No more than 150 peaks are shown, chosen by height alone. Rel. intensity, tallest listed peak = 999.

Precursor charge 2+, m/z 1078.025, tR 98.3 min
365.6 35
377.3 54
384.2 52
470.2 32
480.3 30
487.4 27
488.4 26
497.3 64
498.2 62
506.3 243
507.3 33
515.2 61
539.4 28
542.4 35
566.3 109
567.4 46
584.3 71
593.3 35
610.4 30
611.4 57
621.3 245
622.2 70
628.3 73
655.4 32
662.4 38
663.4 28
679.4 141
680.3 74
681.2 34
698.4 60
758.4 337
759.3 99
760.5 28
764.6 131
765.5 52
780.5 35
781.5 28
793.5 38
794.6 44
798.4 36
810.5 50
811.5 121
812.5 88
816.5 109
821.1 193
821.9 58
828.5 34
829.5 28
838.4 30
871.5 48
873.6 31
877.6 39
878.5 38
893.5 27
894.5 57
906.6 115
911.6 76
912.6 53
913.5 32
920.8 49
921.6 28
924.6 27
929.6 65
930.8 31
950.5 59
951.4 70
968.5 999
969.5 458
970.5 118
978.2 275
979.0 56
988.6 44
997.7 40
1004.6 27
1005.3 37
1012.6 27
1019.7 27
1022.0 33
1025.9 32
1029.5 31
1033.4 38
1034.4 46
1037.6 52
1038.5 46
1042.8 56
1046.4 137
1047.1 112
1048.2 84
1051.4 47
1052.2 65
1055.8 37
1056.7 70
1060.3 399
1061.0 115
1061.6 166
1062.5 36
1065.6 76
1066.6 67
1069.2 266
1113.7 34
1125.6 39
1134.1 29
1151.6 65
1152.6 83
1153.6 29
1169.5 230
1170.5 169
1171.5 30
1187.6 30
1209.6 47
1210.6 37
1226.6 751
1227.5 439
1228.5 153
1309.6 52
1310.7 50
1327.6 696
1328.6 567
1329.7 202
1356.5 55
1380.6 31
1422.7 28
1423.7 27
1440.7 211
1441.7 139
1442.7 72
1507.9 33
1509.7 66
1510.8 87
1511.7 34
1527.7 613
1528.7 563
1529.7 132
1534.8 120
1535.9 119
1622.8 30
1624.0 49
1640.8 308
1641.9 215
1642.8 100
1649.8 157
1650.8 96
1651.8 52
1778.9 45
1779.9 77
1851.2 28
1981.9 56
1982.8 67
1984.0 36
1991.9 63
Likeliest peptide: AENSIISLTGSNPLHDEAMR, probability 0.99
Modified residues: none; Molecular formula: C89H147N27O33S; Theoretical neutral mass: 2154.0375 Da; Share of listed intensity explained: 64%; Backbone bonds with an ion: 13 of 19; Precursor neutral mass: 2154.035 Da
Fragment assignments: y3 377.3 | b4-H2O 384.2 | b5-H2O 497.3 | y4 506.3 | y4 M+1 507.3 | b5 515.2 | b6-H2O 610.4 | b6-NH3 611.4 | y5 621.3 | y5 M+1 622.2 | b6 628.3 | b7-NH3 698.4 | y6 758.4 | y6 M+1 759.3 | y14^2 764.6 | b8-H2O 810.5 | b8-NH3 811.5 | y15^2 821.1 | b8 828.5 | y7 871.5 | b9 929.6 | b9 M+1 930.8 | y8-H2O 950.5 | y8-NH3 951.4 | y8 968.5 | y8 M+1 969.5 | y18^2 978.2 | prec-H2O^2 1069.2 | y10-H2O 1151.6 | y10-NH3 1152.6 | y10-NH3 M+1 1153.6 | y10 1169.5 | y10 M+1 1170.5 | b12 1187.6 | y11-NH3 1209.6 | y11-NH3 M+1 1210.6 | y11 1226.6 | y11 M+1 1227.5 | y12-H2O 1309.6 | y12 1327.6 | y12 M+1 1328.6 | y13-H2O 1422.7 | y13 1440.7 | y13 M+1 1441.7 | y14-H2O 1509.7 | y14 1527.7 | y14 M+1 1528.7 | b15 1534.8 | b15 M+1 1535.9 | y15-H2O 1622.8 | y15 1640.8 | y15 M+1 1641.9 | b16 1649.8 | b16 M+1 1650.8 | b17 1778.9

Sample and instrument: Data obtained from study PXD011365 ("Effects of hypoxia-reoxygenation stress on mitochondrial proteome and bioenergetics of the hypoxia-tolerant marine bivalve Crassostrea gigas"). This one is from Magallana gigas. Recorded for this sample: material: gill mitochondria; extract: phosphoprotein-enriched mitochondrial proteins. Enzyme used for proteolysis: trypsin. Note that fragmentation was by CID. Fragment masses are of low resolution, good to about 0.5 m/z.